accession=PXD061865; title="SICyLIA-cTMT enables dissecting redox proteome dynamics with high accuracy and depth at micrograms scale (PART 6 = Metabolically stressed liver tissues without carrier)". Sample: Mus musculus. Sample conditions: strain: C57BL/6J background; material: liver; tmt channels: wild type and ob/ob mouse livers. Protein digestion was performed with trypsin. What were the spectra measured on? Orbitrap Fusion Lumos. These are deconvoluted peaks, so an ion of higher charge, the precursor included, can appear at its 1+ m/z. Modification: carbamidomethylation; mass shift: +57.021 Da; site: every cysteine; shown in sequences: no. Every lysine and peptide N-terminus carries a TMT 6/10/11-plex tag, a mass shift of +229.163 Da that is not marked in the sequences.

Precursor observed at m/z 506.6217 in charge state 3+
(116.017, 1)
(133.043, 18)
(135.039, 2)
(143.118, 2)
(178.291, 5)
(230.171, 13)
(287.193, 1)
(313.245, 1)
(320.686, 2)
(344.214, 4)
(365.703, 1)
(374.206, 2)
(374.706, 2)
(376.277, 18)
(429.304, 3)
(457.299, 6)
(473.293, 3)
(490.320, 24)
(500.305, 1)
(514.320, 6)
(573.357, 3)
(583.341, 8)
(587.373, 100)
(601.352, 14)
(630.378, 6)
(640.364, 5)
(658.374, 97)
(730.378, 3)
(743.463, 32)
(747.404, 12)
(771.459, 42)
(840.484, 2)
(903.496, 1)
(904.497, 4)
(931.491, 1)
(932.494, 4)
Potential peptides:
1. GGLGSGICPNK: secure
Calculated monoisotopic mass: 1516.8437 Da; Matched intensity: 94%; Species: Mus musculus; Measured neutral mass: 1516.843 Da; Specificity: one end was not made by the enzyme; Order not shown by the fragments: none
Peak assignments:
ion	m/z
imm(C(cam))	133.04
whole tag	230.17
b1	287.19
b2	344.21
y4^2	374.21
y1	376.28
a3	429.30
b3	457.30
y2-17	473.29
y2	490.32
b4	514.32
a5	573.36
b5-18	583.34
y3	587.37
b5	601.35
a6	630.38
b6-18	640.36
b6	658.37
y4-17	730.38
a7	743.46
y4	747.40
b7	771.46
a8	903.50
b8	931.49